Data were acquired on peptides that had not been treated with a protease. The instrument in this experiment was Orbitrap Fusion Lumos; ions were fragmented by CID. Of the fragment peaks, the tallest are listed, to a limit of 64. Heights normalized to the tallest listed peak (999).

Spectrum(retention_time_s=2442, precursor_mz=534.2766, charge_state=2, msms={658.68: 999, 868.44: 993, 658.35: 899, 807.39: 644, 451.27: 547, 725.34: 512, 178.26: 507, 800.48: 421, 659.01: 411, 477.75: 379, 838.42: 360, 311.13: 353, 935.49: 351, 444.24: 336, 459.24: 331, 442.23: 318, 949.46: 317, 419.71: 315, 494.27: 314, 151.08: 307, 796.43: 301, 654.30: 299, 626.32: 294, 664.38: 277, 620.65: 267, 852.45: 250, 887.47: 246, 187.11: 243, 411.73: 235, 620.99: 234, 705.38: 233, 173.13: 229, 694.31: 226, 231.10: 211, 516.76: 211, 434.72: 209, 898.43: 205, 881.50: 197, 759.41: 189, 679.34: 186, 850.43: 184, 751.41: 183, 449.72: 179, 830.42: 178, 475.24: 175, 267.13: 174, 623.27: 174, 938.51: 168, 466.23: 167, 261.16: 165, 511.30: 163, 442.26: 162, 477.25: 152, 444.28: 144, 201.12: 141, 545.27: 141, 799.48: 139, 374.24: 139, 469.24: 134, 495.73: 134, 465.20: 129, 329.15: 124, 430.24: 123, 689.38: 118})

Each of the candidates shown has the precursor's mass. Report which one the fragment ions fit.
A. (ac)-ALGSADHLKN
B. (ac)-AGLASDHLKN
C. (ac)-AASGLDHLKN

Option C.

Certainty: near certain, 99%
Annotation: 261.16 is y2; 311.13 is b4-H2O; 329.15 is b4; 374.24 is y3; 442.23 is b5; 459.24 is b9-H2O^2; 469.24 is y9-NH3^2; 477.75 is y9^2; 494.27 is y4-NH3; 511.30 is y4; 626.32 is y5; 694.31 is b7; 796.43 is y7; 807.39 is b8; 935.49 is b9
Looks chimeric with: DVYSGTPTKV, 2+, precursor 533.77. Ions: 444.28 is y4; 465.20 is b4; 623.27 is b6; 689.38 is y7; 852.45 is y8; 949.46 is b9